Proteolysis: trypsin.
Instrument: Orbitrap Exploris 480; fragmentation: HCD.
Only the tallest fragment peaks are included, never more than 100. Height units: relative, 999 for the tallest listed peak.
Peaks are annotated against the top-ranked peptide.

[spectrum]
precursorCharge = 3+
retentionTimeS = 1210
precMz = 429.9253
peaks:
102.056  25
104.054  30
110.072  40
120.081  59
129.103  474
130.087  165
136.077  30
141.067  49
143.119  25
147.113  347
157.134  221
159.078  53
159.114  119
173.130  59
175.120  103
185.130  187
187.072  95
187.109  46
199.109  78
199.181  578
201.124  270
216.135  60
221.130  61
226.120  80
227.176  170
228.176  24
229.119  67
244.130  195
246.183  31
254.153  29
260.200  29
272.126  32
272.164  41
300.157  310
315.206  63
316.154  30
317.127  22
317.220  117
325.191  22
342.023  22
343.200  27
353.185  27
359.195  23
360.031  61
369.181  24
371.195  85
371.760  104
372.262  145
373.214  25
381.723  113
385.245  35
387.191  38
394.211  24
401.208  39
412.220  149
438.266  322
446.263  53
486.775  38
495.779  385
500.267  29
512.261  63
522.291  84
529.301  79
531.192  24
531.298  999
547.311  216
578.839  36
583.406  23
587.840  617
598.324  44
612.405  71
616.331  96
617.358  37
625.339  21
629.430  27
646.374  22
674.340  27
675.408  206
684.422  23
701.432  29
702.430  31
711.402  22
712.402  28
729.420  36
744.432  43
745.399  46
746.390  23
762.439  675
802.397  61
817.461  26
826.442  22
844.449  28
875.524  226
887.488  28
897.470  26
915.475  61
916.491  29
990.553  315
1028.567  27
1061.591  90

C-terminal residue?
Lysine [K].

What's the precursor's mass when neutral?
Subtract 1.00728 from the m/z and multiply the result by 3: 1286.754 Da.

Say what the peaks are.
531.298 y10²⁺, 762.439 y7, 587.840 y11²⁺, 199.181 a2, 129.103 y1-H2O, 495.779 y9²⁺, 147.113 y1, 438.266 y8²⁺, 990.553 y9, 300.157 int LAD, 201.124 int LS, 875.524 y8, 157.134 int LA-CO, 547.311 y5, 675.408 y6, 185.130 int LA, 227.176 b2, 130.087 y1-NH3, 159.114 y3²⁺, 317.220 y3, 381.723 y7²⁺, 187.072 int AD, 1061.591 y10, 522.291 y10-H2O²⁺, 529.301 y5-H2O, 229.119 int DL, 216.135 int SK, 173.130 int LS-CO, 446.263 y4, 159.078 int AD-CO, 744.432 y7-H2O, 401.208 int TEGI, 387.191 int ADLS, 486.775 y9-H2O²⁺, 578.839 y11-H2O²⁺, 316.154 int DLS, 260.200 y2, 1028.567 b10, 373.214 y7-NH3²⁺, 102.056 imm E, 359.195 int KTE

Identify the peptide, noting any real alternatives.
#1 ILADLSKTEGIK [high]

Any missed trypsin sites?
The sequence shows 1: after K7.